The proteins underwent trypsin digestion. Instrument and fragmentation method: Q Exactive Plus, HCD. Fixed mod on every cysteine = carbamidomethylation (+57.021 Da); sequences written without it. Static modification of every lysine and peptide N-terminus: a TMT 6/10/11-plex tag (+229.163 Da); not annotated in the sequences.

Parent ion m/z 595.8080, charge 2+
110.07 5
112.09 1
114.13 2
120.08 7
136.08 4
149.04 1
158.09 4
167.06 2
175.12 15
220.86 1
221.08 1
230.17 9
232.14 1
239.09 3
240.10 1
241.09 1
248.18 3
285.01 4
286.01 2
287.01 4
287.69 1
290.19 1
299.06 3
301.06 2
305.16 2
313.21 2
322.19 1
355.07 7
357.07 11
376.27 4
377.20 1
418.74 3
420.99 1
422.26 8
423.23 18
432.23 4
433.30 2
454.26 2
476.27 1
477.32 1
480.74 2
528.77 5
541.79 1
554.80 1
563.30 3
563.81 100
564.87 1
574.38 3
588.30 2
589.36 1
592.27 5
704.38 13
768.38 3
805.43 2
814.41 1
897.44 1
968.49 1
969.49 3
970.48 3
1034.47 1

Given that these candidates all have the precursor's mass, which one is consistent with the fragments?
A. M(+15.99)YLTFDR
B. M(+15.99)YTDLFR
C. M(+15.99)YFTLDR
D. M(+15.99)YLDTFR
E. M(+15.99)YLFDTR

D = M(+15.99)YLDTFR.

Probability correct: 0.99
Fragment annotation: 175.12 = y1 +R; 322.19 = y2 +F; 423.23 = y3 +T; 814.41 = y6 +YLD; 377.20 = b1 +M(+15.99); 768.38 = b4 +YLD; 158.09 = y1-NH3; 305.16 = y2-NH3; 476.27 = b2-CH4SO; 589.36 = b3-CH4SO; 704.38 = b4-CH4SO; 805.43 = b5-CH4SO; 563.81 = parent-CH4SO++; 112.09 = imm. R-NH3; 120.08 = imm. F; 136.08 = imm. Y; 230.17 = intact tag